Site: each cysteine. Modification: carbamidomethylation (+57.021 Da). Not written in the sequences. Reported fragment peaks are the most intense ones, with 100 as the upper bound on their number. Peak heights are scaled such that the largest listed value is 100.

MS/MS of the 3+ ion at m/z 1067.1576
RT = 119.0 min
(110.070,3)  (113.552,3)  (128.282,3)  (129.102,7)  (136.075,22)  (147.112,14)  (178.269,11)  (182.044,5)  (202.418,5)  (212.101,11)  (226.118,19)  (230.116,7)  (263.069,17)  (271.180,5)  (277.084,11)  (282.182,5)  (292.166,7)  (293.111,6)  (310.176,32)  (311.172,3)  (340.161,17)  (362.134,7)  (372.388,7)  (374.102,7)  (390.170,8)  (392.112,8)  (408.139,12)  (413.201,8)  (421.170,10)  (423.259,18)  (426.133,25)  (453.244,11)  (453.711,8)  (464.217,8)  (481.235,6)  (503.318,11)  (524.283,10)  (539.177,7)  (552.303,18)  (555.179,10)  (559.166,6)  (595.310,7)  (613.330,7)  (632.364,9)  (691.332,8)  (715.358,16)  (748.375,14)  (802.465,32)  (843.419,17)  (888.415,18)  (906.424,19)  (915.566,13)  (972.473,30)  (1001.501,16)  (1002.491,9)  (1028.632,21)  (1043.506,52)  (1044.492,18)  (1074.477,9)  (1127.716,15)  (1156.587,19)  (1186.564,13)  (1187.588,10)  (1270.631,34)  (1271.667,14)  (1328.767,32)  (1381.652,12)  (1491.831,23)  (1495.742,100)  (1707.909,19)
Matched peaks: 147.112 y(1) | 310.176 y(2) | 423.259 y(3) | 552.303 y(4) | 843.419 y(6) | 972.473 y(7) | 1043.506 y(8) | 1156.587 y(9) | 1270.631 y(10) | 1495.742 y(12) | 748.375 y(12)++ | 230.116 b(2) | 906.424 b(8) | 129.102 y(1)-H2O | 292.166 y(2)-H2O | 1381.652 y(11)-NH3 | 691.332 y(11)-NH3++ | 212.101 b(2)-H2O | 311.172 b(3)-H2O | 413.201 b(4)-NH3 | 888.415 b(8)-H2O | 1001.501 b(9)-H2O | 226.118 internal PQ | 263.069 internal DM[Oxidation] | 277.084 internal M[Oxidation]E | 293.111 internal YE | 340.161 internal PQN | 374.102 internal EDM[Oxidation]-H2O | 390.170 internal LM[Oxidation]E | 392.112 internal EDM[Oxidation] | 408.139 internal YED | 421.170 internal EQY | 453.244 internal PQNL | 524.283 internal PQNLA | 539.177 internal MYED | 555.179 internal YEDM[Oxidation] | 136.075 imm(Y)
Putative IDs: {"QTVTSLM[Oxidation]EIMYEDM[Oxidation]PQNLAEQYEIYK": "60%", "QTVTSLM[Oxidation]EIM[Oxidation]YEDMPQNLAEQYEIYK": "40%"}
Protein's organism: Staphylococcus aureus

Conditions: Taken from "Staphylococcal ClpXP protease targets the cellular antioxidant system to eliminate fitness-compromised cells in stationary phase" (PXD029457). The sample originates from Staphylococcus aureus. The enzyme used for digestion was trypsin. Spectra were acquired on Orbitrap Fusion Lumos.